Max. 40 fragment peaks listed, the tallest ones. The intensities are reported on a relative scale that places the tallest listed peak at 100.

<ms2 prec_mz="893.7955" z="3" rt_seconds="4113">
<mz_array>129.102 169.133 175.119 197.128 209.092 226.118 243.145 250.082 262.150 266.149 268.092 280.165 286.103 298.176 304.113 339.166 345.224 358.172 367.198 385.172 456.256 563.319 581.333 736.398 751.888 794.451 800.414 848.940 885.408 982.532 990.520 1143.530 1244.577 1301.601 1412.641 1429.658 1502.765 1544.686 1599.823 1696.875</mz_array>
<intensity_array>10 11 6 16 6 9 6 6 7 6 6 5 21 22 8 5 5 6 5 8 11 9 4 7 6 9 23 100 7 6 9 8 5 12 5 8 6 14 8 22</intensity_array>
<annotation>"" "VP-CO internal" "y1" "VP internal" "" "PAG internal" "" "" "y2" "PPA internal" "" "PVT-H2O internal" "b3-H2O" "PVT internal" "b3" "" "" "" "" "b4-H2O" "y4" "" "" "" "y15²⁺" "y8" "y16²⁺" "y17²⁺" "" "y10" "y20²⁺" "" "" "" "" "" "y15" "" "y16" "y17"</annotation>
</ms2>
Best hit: ESSVPVTPSVPPPASQHSTPAGLPPSR
Est. probability: 90%
Next best: none found
Modified residues: none
Chemical formula: C117H187N33O39
Calculated mass: 2678.3664 Da
Mass error: -0.6 ppm
Explained intensity: 71%
Bonds covered: 10 of 26
Protein: Fas-binding factor 1 (FBF1, Q8TES7)
Measured neutral mass: 2678.365 Da
Stretches of unproven order: E1-S3, V4-T7, P8-V10, P13-H17, S18-T19, P20-L23

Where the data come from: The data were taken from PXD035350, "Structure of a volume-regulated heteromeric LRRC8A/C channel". Species listed for the study: Homo sapiens and Mus musculus. Peptides were generated by digestion with trypsin. Data were collected on Orbitrap Exploris 480.